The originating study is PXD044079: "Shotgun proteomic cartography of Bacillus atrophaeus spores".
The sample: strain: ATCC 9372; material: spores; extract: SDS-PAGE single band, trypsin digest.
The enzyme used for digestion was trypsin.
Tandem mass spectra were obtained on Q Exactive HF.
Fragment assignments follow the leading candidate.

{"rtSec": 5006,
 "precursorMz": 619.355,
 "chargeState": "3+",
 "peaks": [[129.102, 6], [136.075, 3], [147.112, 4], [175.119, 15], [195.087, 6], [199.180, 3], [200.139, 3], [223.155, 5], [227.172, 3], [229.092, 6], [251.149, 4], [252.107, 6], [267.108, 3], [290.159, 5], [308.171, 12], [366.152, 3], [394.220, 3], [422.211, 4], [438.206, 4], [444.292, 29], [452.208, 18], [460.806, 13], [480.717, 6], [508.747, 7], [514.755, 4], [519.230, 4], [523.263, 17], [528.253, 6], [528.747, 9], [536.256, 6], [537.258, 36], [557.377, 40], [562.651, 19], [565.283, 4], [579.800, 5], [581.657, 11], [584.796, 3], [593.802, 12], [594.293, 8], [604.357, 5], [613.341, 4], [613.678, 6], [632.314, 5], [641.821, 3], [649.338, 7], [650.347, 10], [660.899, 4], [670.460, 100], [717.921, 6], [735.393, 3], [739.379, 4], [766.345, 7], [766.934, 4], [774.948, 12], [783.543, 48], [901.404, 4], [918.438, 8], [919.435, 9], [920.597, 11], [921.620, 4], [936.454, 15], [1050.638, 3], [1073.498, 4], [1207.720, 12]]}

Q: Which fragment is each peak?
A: 175.119: y1, 444.292: y4, 557.377: y5, 670.460: y6, 783.543: y7, 920.597: y8, 460.806: y8^2, 1207.720: y11, 604.357: y11^2, 660.899: y12^2, 717.921: y13^2, 774.948: y14^2, 562.651: y15^3, 581.657: y16^3, 308.171: b3, 422.211: b4, 536.256: b5, 649.338: b6, 936.454: b9, 1073.498: b10, 537.258: b10^2, 593.802: b11^2, 650.347: b12^2, 735.393: b14^2, 290.159: b3-18, 519.230: b5-17, 632.314: b6-17, 918.438: b9-18, 919.435: b9-17, 528.253: b10-18^2, 528.747: b10-17^2, 584.796: b11-18^2, 641.821: b12-17^2, 394.220: a4, 613.341: prec-18^3, 613.678: prec-17^3, 195.087: internal-GH, 223.155: internal-HI-28, 229.092: internal-NN, 251.149: internal-HI, 252.107: internal-HN, 267.108: internal-EH, 366.152: internal-HNN

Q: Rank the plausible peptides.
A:
1. LGHNNIGTEHILLGLVR - confident, 99%